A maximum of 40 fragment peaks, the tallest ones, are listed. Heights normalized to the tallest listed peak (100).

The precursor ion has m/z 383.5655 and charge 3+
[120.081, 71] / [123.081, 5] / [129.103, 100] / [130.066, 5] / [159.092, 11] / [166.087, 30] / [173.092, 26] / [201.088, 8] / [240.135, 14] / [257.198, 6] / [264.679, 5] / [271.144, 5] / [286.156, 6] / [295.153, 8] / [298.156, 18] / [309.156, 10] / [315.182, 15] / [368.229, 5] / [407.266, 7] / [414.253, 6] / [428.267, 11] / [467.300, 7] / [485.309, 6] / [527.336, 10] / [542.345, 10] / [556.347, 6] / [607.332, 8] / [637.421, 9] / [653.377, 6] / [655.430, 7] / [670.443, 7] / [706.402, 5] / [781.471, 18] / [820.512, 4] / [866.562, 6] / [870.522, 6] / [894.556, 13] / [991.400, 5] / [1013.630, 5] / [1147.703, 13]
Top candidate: AEKKVWKIF - 0.99
PTMs: none | Elemental formula: C57H89N13O12 | Calculated monoisotopic mass: 1147.6754 Da | Backbone bonds with an ion: 6 of 8 | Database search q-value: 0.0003 | Observed mass: 1147.675 Da
Ion assignments:
* 120.081 = immonium F
* 159.092 = immonium W
* 166.087 = y1
* 173.092 = a2
* 201.088 = b2
* 407.266 = y3
* 414.253 = internal KVW
* 428.267 = internal WKI
* 485.309 = internal EKKV
* 527.336 = internal VWKI
* 542.345 = internal KKVW
* 556.347 = b5
* 820.512 = y6
* 870.522 = b7

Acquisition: This sample is of Homo sapiens origin. Sample details: material: lung tumor tissue; clinical group: non-small cell lung carcinoma; extract: MHC class I immunoprecipitation (W6/32), eluted peptides. Digestion protocol: none (no protease). Which instrument? orbitrap.